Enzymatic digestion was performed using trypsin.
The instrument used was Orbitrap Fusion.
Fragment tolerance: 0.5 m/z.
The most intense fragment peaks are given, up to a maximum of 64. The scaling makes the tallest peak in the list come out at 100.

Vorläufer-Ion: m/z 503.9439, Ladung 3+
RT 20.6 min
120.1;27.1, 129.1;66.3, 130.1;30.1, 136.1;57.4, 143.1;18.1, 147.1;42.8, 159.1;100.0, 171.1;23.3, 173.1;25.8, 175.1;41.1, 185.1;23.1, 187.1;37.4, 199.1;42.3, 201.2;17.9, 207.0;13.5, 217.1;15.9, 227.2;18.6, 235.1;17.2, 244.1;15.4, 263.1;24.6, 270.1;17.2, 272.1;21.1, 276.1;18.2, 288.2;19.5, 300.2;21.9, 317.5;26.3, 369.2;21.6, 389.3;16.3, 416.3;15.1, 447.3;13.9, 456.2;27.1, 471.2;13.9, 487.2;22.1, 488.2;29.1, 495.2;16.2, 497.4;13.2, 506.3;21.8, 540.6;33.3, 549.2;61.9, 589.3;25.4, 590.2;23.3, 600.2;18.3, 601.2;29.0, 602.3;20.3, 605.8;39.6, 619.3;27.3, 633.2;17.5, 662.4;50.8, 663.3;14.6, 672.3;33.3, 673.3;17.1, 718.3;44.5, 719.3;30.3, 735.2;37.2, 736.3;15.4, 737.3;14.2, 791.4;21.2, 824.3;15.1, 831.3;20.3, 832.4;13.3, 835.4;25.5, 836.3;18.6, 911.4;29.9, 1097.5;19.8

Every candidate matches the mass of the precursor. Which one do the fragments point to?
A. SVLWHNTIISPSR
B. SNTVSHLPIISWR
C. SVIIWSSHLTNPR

Answer: C (SVIIWSSHLTNPR). b and y ion matches: 8 for A, 2 for B and 16 for C.

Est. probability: 99%
Assigned peaks: immonium W (159.1) | y9++ (549.2) | y11++ (662.4) | y1 (175.1) | y10++ (605.8) | b2 (187.1) | y8 (911.4) | y8++ or b8++ (456.2) | y4 (487.2) | b3 (300.2) | y6++ or y3-NH3 (369.2) | y2 (272.1) | y9 (1097.5) | y5 (600.2) | y4++ (244.1) | y7 (824.3)